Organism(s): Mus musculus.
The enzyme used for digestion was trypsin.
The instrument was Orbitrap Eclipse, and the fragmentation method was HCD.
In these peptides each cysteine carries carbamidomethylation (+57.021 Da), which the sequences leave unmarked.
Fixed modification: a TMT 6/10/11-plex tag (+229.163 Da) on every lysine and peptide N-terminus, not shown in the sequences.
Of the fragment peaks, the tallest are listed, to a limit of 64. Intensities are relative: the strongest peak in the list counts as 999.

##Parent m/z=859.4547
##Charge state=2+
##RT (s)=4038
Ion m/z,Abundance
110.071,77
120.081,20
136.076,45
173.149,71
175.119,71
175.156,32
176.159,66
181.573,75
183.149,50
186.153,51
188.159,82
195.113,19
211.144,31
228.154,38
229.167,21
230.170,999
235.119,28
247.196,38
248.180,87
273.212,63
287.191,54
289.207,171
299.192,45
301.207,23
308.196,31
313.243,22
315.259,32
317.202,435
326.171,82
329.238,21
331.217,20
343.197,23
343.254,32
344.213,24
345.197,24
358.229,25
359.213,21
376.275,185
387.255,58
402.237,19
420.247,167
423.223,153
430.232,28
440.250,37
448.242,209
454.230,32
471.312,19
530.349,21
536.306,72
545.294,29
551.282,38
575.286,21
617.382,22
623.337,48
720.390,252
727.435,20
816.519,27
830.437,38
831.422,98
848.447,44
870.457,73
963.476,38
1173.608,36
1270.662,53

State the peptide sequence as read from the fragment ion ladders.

The precursor m/z of 859.4547 at charge 2+ translates to a neutral mass of 1716.895 Da.

y ions, from the C-terminus, starting at water plus a proton (19.018):
y1 376.275: +357.257 = K(+229.16)
y2 536.306: +160.031 = C(+57.02)
y3 623.337: +87.031 = S
y4 720.390: +97.053 = P
y5 848.447: +128.057 = Q
y6 963.476: +115.029 = D
y8 1173.608: +210.132 = a gap that fits L/I + P (order open)
y9 1270.662: +97.054 = P
Step from the final y ion to the whole peptide (MH+): 447.24 = a gap that fits A + M(+15.99), or M + S, after taking off the terminal +229.16 (order open)

Reading from the N-terminal end, the b series starts at a proton (1.007):
b1 317.202: +316.195 = S with the terminal +229.16
b2 448.242: +131.040 = M
b3 545.294: +97.052 = P
b(n) 870.457: +325.163 = residues left unassigned

From these steps alone: SMP<gap 210.132>DQPSCK.

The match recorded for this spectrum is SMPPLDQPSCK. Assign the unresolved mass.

210.132 Da is PL, whose residues add up to 210.137.
Calculated mass 1716.894 Da; observed 1716.895 Da.

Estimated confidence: very high
Peaks accounted for:
376.275	y_1
536.306	y_2
623.337	y_3
720.390	y_4
848.447	y_5
963.476	y_6
1173.608	y_8
1270.662	y_9
317.202	b_1
448.242	b_2
545.294	b_3
870.457	b_6
830.437	y_5-H2O
831.422	y_5-NH3
430.232	b_2-H2O
289.207	a_1
420.247	a_2
183.149	internal PL-CO
195.113	internal PP
211.144	internal PL
308.196	internal PPL
326.171	internal PLD
423.223	internal PPLD
454.230	internal PLDQ
551.282	internal PPLDQ
230.170	cleaved tag